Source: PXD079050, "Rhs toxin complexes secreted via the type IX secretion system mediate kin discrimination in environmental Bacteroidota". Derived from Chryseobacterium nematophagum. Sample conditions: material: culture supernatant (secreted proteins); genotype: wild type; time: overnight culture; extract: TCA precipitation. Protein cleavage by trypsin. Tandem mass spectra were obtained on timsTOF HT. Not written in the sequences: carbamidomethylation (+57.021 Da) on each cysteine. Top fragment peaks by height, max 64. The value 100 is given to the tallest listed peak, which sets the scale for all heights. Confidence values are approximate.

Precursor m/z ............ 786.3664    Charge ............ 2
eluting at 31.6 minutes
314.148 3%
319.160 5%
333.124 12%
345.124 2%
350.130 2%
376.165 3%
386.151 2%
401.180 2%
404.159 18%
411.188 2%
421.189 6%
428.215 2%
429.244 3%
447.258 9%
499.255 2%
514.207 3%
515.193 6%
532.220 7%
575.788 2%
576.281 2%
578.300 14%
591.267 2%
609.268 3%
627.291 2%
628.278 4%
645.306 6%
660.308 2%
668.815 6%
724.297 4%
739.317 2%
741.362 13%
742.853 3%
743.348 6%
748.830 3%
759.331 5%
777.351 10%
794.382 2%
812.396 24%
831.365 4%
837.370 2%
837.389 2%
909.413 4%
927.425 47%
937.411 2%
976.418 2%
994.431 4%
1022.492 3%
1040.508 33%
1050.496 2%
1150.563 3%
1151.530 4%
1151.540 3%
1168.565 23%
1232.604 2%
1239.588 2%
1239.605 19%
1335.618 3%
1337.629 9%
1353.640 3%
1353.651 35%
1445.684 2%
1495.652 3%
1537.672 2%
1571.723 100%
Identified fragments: 319.160 y3 +DGK | 447.258 y4 +K | 578.300 y5 +M | 741.362 y6 +Y | 812.396 y7 +A | 927.425 y8 +D | 1040.508 y9 +I | 1168.565 y10 +Q | 1239.605 y11 +A | 1353.651 y12 +N | 742.853 y13^2+ +M | 333.124 b3 +SMN | 404.159 b4 +A | 532.220 b5 +Q | 645.306 b6 +I | 831.365 b8 +DA | 994.431 b9 +Y | 627.291 b11^2+ +MK | 429.244 y4-18 | 794.382 y7-18 | 909.413 y8-18 | 1022.492 y9-18 | 1150.563 y10-18 | 1151.540 y10-17 | 575.788 y10-18^2+ | 576.281 y10-17^2+ | 1335.618 y12-18 | 668.815 y12-17^2+ | 386.151 b4-18 | 514.207 b5-18 | 515.193 b5-17 | 628.278 b6-17 | 976.418 b9-18 | 376.165 a4 | 777.351 prec-18^2+ | 1571.723 prec | 314.148 internal NAQ | 428.215 internal AQID
Peptide: SMNAQIDAYMKDGK
Match probability: 99%
PTMs: none
Elemental formula: C65H106N18O23S2
Calculated mass: 1570.7120 Da
Backbone bonds with an ion: 11 of 13
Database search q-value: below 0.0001
Order taken from the database: D12-K14